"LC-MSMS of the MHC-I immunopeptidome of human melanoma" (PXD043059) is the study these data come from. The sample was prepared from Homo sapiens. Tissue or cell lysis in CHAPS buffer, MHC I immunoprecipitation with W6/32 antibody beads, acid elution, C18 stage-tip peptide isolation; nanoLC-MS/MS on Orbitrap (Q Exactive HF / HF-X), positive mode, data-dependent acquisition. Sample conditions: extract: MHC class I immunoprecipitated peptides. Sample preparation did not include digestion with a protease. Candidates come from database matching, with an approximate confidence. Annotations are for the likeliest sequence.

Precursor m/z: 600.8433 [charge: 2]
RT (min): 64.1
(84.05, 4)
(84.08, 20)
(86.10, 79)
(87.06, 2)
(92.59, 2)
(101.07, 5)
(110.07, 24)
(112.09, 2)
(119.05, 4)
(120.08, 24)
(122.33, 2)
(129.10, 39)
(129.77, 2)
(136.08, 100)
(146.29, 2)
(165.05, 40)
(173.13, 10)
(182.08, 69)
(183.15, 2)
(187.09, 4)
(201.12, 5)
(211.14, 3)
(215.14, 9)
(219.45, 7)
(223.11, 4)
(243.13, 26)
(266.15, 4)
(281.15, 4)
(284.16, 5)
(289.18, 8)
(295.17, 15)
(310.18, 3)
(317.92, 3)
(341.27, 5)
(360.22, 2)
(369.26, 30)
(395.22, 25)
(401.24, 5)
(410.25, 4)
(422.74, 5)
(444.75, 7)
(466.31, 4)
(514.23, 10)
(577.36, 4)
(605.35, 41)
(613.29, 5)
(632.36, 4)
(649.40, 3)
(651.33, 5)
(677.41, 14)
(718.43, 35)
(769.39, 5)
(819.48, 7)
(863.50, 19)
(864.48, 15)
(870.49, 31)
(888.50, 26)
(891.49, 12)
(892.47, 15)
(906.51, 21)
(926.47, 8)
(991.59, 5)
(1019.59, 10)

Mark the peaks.
182.08 (y(1)), 295.17 (y(2)), 395.22 (b(3)), 605.35 (b(5)), 718.43 (b(6)), 819.48 (b(7)), 410.25 (b(7)++), 906.51 (b(8)), 1019.59 (b(9)), 401.24 (b(7)-H2O++), 888.50 (b(8)-H2O), 444.75 (b(8)-H2O++), 173.13 (int. SL-CO), 183.15 (int. PL-CO), 201.12 (int. SL), 211.14 (int. PL), 215.14 (int. LT), 86.10 (Imm-L/I), 110.07 (Imm-H), 112.09 (Imm-R-NH3), 136.08 (Imm-Y)

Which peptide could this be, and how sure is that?
RTHPLLTSLY - 0.99

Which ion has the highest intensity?
m/z 136.08 is labelled Imm-Y, which refers to the immonium ion of tyrosine.

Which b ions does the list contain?
b3, b5, b6, b7, b8 and b9.

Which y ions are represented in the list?
y1 and y2.

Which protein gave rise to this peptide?
Fanconi anemia group A protein (FANCA, O15360), residues 350 to 359.